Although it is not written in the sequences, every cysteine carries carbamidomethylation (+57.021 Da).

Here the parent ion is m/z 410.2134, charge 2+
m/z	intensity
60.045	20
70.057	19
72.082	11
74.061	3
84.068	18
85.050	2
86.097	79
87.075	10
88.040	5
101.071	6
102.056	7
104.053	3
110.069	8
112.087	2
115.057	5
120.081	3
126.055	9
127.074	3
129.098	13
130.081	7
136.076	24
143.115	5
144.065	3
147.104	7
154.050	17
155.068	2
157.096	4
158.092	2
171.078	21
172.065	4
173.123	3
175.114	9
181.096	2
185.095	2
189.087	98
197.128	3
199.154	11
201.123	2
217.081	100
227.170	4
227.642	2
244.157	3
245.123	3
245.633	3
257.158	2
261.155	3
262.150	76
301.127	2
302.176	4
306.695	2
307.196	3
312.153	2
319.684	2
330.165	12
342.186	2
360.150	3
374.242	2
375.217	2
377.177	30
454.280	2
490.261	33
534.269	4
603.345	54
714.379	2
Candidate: SELLDSR 95%
Chemical formula: C33H58N10O14 | Calculated monoisotopic mass: 818.4134 Da | Explained intensity: 66% | Order not fixed by the main ion series: S1-E2, S6-R7
Fragment assignments:
60.045	20	a1
70.057	19	unknown
72.082	11	unknown
74.061	3	unknown
84.068	18	unknown
85.050	2	unknown
86.097	79	imm. L/I
87.075	10	unknown
88.040	5	imm. D
101.071	6	unknown
102.056	7	imm. E
104.053	3	unknown
110.069	8	unknown
112.087	2	imm. R-NH3
115.057	5	unknown
120.081	3	unknown
126.055	9	unknown
127.074	3	unknown
129.098	13	unknown
130.081	7	unknown
136.076	24	unknown
143.115	5	unknown
144.065	3	unknown
147.104	7	unknown
154.050	17	unknown
155.068	2	unknown
157.096	4	unknown
158.092	2	y1-NH3
171.078	21	unknown
172.065	4	unknown
173.123	3	unknown
175.114	9	unknown
181.096	2	unknown
185.095	2	unknown
189.087	98	a2
197.128	3	unknown
199.154	11	unknown
201.123	2	unknown
217.081	100	b2
227.170	4	unknown
227.642	2	unknown
244.157	3	unknown
245.123	3	y2-NH3
245.633	3	y4^2
257.158	2	unknown
261.155	3	unknown
262.150	76	y2
301.127	2	unknown
302.176	4	y5^2
306.695	2	unknown
307.196	3	unknown
312.153	2	b3-H2O
319.684	2	unknown
330.165	12	b3
342.186	2	unknown
360.150	3	y3-NH3
374.242	2	unknown
375.217	2	unknown
377.177	30	y3
454.280	2	unknown
490.261	33	y4
534.269	4	unknown
603.345	54	y5
714.379	2	y6-H2O

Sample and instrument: Taxonomy: Escherichia coli. The sample: material: cells; extract: insoluble protein aggregates (detergent-washed pellet). Protease used: trypsin. Instrument of acquisition: Q Exactive HF.